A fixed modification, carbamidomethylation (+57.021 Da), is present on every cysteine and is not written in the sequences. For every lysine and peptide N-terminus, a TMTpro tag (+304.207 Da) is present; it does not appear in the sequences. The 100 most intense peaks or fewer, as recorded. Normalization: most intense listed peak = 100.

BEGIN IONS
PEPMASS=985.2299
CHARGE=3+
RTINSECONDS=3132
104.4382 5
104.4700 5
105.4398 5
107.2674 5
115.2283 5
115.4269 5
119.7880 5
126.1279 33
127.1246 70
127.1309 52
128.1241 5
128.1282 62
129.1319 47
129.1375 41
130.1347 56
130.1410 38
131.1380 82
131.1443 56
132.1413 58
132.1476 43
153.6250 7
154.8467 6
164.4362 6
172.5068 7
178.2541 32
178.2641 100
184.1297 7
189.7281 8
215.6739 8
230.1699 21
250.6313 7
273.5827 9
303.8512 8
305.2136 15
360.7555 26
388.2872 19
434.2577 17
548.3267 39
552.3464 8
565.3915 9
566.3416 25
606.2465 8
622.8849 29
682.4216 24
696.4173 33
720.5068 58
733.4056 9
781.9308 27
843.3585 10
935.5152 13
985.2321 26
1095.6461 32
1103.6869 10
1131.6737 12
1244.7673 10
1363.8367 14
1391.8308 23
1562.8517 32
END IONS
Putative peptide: EQHKLFPPSADYPDLRK (very likely, 90%)
Mods: only the fixed ones
Chemical formula: C117[13C]21H216N28[15N]6O36
Calculated monoisotopic mass: 2952.6643 Da
Intensity explained: 75%
Protein match: Creatine kinase S-type, mitochondrial (Ckmt2, Q6P8J7)
Location: 43-59
Protein's organism: Mus musculus
Precursor neutral mass: 2952.668 Da
Residues whose order the peaks leave open: Q2-K4, P8-D11, Y12-D14, L15-K17
Annotated peaks: reporter ion 126.13, reporter ion 127.12, reporter ion 127.13, reporter ion 128.12, reporter ion 128.13, reporter ion 129.13, reporter ion 129.14, reporter ion 130.13, reporter ion 130.14, reporter ion 131.14, reporter ion 131.14, reporter ion 132.14, reporter ion 132.15, cleaved tag 305.21, y3²⁺ 360.76, b1 434.26, y6²⁺ 548.33, b4²⁺ 566.34, b5²⁺ 622.88, b6²⁺ 696.42, y3 720.51, y10²⁺ 733.41, y11²⁺ 781.93, prec³⁺ 985.23, y6 1095.65, a4 1103.69, b4 1131.67, b5 1244.77, a6 1363.84, b6 1391.83, y11 1562.85

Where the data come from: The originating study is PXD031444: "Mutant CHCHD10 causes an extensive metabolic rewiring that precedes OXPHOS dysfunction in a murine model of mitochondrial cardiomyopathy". The analysed material came from Mus musculus. Conditions of this sample: material: heart. Cleaved with trypsin. Fragmentation: HCD; instrument: Orbitrap Fusion Lumos.